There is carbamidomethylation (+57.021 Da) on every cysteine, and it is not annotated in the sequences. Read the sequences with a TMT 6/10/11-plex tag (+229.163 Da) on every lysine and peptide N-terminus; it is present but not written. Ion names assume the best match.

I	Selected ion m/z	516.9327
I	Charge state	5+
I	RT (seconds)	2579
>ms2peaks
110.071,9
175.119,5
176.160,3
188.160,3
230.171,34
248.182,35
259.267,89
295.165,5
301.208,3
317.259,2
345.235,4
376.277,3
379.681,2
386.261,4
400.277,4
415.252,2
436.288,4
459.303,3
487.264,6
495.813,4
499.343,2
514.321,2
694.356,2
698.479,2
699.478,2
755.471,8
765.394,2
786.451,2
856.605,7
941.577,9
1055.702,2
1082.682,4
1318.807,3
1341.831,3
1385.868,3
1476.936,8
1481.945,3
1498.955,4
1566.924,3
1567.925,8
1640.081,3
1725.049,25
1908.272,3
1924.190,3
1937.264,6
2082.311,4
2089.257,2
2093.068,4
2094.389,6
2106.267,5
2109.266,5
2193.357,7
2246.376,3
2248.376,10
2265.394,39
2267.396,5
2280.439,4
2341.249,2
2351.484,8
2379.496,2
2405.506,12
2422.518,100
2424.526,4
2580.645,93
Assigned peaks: y1 +R (175.12) | y5 (487.26) | y7 +PK (941.58) | y9 +SK (1385.87) | y10 +L (1498.96) | y12 +PE (1725.05) | y13 +K (2082.31) | y15 +VV (2280.44) | b1 +A (301.21) | b2 +V (400.28) | b3 +V (499.34) | b4 +K (856.61) | b9 (1640.08) | b11 +PK (2094.39) | prec (2580.65) | cleaved tag (230.17)
Ranking: {"AVVKPELSKPKPGTGR": "probable"}
Theoretical neutral mass: 2579.6298 Da
Precursor mass error: -1.0 ppm
Matched intensity: 32%
Bond coverage: 9 of 15
Protein: Protein-glutamate methylesterase/protein-glutamine glutaminase (cheB, Q05522)
Position in protein: 150-165
Species: Bacillus subtilis
Observed mass: 2579.627 Da
Order taken from the database: P5-E6, S8-K9, P10-K11, P12-G15

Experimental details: Taxon: Bacillus subtilis PY79. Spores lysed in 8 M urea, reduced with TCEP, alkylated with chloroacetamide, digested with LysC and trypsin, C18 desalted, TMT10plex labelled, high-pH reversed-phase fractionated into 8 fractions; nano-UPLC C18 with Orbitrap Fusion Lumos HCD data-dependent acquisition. The peptides result from digestion with trypsin.